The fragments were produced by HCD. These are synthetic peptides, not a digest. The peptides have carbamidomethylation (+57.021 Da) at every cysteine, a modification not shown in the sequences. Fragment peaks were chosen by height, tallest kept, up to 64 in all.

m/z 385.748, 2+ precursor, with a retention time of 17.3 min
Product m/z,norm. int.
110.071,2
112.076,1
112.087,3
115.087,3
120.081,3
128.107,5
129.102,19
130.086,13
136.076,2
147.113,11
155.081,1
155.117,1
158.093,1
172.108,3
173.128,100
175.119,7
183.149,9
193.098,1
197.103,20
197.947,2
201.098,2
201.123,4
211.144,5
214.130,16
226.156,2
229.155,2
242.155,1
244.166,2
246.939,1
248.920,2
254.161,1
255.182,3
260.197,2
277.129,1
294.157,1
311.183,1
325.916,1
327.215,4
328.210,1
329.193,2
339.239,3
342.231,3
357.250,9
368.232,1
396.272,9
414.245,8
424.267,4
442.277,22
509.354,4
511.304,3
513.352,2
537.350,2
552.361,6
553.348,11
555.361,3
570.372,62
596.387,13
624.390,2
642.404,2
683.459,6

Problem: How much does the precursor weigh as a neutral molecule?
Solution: Applying (m/z − 1.00728) × 2 yields 769.481 Da.

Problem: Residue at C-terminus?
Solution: K, lysine.

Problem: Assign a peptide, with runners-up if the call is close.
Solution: SLGRPIK 99%

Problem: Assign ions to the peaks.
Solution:
m/z 173.128: a2
m/z 570.372: y5
m/z 129.102: y1-H2O
m/z 214.130: int GR
m/z 130.086: y1-NH3
m/z 147.113: y1
m/z 553.348: y5-NH3
m/z 357.250: y3
m/z 183.149: int PI-CO
m/z 414.245: b4
m/z 683.459: y6
m/z 211.144: int PI
m/z 327.215: int LGR
m/z 424.267: int LGRP
m/z 201.123: b2
m/z 342.231: y6 2+
m/z 511.304: b5
m/z 112.087: Imm-R-NH3
m/z 339.239: y3-H2O
m/z 260.197: y2
m/z 513.352: y4
m/z 311.183: int GRP
m/z 254.161: int RP

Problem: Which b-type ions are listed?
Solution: b2, b4 and b5.

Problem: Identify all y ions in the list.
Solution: y1, y2, y3, y4, y5 and y6.

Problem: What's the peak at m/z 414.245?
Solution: Assignment for m/z 414.245: b4, i.e. the first 4 residues (SLGR), charge 1+.